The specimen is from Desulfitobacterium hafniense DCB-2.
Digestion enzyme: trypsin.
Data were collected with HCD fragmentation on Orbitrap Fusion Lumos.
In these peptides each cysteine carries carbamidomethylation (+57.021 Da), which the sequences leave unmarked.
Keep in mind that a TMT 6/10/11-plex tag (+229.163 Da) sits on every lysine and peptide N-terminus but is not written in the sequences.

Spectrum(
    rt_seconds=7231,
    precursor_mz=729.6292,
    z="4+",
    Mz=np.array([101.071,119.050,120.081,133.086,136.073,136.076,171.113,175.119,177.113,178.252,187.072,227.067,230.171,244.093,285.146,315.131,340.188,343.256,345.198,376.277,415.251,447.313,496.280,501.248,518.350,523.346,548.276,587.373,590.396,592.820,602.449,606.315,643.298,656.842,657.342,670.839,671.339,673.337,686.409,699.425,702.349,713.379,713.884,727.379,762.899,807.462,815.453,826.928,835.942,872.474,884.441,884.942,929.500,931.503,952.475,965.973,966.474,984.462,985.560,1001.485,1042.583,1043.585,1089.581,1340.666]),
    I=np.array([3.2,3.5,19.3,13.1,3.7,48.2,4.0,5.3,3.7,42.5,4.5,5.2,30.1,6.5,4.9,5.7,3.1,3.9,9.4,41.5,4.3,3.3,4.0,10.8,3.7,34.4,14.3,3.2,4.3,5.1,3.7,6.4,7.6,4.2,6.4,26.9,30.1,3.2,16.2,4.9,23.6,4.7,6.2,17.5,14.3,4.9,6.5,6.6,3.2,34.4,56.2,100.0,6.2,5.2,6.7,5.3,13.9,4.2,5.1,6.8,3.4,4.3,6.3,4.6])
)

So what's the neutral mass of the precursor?
The calculation (m/z − 1.00728) × 4 returns 2914.488 Da.

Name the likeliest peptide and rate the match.
GQEEGRDPLELAQDYIGEYFK (prob. 99%)

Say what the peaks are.
imm(Q) 101.071; imm(F) 120.081; imm(Y) 136.076; internal IG 171.113; internal EG 187.072; intact tag 230.171; internal QD 244.093; internal AQD 315.131; internal PLE 340.188; y1 376.277; b2 415.251; b7^2+ 501.248; y2 523.346; b9^2+ 606.315; b10^2+ 670.839; b10^2+ M+1 671.339; b4 673.337; y3 686.409; b11^2+ 727.379; b12^2+ 762.899; y4 815.453; b13^2+ 826.928; y5 872.474; b14^2+ 884.441; b14^2+ M+1 884.942; b15^2+ 965.973; b7-17 984.462; y6 985.560; b7 1001.485; b10 1340.666

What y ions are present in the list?
y1, y2, y3, y4, y5 and y6.

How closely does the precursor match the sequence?
That is an error of +4.2 ppm, since the calculated m/z is 729.6261.

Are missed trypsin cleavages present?
1, namely after R6.

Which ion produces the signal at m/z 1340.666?
At m/z 1340.666 the ion is b10, which denotes the first 10 residues (GQEEGRDPLE), charge 1+.